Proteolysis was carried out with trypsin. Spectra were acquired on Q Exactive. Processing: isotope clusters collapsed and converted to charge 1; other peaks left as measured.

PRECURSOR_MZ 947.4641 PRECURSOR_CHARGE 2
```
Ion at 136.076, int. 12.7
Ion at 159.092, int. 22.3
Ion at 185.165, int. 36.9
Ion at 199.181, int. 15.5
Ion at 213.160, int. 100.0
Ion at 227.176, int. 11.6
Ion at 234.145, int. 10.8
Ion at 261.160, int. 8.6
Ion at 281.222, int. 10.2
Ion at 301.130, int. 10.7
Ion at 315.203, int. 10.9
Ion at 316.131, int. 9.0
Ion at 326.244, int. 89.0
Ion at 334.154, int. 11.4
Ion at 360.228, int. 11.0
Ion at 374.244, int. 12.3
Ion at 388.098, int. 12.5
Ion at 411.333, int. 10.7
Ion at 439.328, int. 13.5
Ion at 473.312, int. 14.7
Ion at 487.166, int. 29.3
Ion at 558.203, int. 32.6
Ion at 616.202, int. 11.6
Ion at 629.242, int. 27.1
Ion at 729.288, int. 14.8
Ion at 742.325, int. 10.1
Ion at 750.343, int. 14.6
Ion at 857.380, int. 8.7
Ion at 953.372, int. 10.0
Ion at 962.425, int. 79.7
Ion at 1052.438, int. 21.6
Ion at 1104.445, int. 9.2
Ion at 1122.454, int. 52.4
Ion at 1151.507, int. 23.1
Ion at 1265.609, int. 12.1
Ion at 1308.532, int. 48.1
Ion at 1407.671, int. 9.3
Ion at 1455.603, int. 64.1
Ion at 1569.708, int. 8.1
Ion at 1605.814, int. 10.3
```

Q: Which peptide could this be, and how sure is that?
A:
  LVLIFWC[+57.0215]PDNC[+57.0215]EIKS [99%]

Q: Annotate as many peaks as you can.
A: W immonium 159.092 | a2 185.165 | int. LI-CO 199.181 | b2 213.160 | int. LI 227.176 | y2 234.145 | int. IF 261.160 | b3 326.244 | int. FW 334.154 | int. LIF 374.244 | a4 411.333 | b4 439.328 | int. VLIF 473.312 | int. PDNC[+57.0215]E 616.202 | int. PDNC[+57.0215]EI 729.288 | y6 750.343 | y8 962.425 | y9-H2O 1104.445 | y9 1122.454 | y10 1308.532 | y11 1455.603

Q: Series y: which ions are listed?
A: y2, y6, y8, y9, y10 and y11.

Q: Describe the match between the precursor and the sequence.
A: The m/z should be 947.4655 in theory, so the error is -1.5 ppm.

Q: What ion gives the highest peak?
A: The m/z 213.160 peak is b2, meaning the first 2 residues (LV), charge 1+.

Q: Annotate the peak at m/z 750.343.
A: That peak, m/z 750.343, is y6: the last 6 residues (NCEIKS), charge 1+.